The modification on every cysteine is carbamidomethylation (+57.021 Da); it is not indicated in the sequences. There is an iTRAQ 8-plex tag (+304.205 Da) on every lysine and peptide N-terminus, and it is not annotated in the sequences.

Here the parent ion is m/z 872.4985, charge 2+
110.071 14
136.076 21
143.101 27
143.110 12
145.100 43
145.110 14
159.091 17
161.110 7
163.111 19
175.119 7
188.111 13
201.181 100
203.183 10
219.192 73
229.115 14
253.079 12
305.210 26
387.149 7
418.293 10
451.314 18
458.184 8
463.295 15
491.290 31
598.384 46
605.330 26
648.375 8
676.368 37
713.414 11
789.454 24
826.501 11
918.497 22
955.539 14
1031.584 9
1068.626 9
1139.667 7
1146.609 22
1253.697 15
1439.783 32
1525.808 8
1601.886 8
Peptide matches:
  WNAIELDKF, very strong
Monoisotopic mass: 1742.9817 Da | Mass error: +0.4 ppm | Observed mass: 1742.982 Da | Cleavage: one end was not made by the enzyme | Order not fixed by the main ion series: K8-F9
Assignments: 598.384 = y2, 713.414 = y3, 826.501 = y4, 955.539 = y5, 1068.626 = y6, 1139.667 = y7, 1253.697 = y8, 491.290 = b1, 605.330 = b2, 676.368 = b3, 789.454 = b4, 918.497 = b5, 1031.584 = b6, 1146.609 = b7, 463.295 = a1, 648.375 = a3, 159.091 = immonium W, 305.210 = tag ion

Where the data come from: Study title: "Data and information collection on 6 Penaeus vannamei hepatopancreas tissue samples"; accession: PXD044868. The sample originates from Penaeus vannamei. Sample details: material: hepatopancreas; treatment: white spot syndrome virus infection; time: 12 h post infection. Digestion was done with trypsin. The instrument in this experiment was Q Exactive HF.